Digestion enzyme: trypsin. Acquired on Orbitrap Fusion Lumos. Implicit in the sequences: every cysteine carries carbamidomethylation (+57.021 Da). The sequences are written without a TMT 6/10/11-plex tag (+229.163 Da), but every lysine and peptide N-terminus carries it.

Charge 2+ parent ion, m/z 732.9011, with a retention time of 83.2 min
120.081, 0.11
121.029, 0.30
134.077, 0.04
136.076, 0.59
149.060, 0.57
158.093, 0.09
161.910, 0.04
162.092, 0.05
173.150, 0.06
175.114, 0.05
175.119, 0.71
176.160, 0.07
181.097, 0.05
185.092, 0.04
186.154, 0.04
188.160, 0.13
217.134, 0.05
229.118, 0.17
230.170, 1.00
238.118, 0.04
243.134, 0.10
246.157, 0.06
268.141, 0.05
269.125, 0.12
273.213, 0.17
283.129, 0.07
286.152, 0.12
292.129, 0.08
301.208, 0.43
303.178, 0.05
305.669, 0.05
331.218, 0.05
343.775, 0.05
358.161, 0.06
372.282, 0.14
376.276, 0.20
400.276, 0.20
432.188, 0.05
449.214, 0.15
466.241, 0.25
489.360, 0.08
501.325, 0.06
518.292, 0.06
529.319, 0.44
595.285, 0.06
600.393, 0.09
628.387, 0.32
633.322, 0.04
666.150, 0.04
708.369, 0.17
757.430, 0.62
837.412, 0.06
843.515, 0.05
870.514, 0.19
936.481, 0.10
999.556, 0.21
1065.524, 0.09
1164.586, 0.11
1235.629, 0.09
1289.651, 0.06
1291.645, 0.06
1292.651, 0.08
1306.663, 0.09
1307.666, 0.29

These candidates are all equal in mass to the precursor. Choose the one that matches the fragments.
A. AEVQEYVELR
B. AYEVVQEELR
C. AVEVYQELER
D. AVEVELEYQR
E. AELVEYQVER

D, that is, AVEVELEYQR. The counts of b and y ions that match are 5 for A, 3 for B, 9 for C, 16 for D and 3 for E.

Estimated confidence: very high
Annotated peaks: 230.170 [cleaved tag]; 175.119 [y1]; 757.430 [b5]; 136.076 [immonium Y]; 529.319 [b3]; 301.208 [b1]; 628.387 [b4]; 466.241 [y3]; 999.556 [b7]; 400.276 [b2]; 870.514 [b6]; 273.213 [a1]; 708.369 [y5]; 229.118 [internal VE]; 449.214 [y3-NH3]; 372.282 [a2]; 286.152 [y2-NH3]; 1164.586 [y9]; 243.134 [internal EL]; 936.481 [y7]; 600.393 [a4]; 158.093 [y1-NH3]; 1065.524 [y8]; 292.129 [internal YQ]; 837.412 [y6]; 358.161 [internal EVE]; 501.325 [a3]; 595.285 [y4]; 303.178 [y2]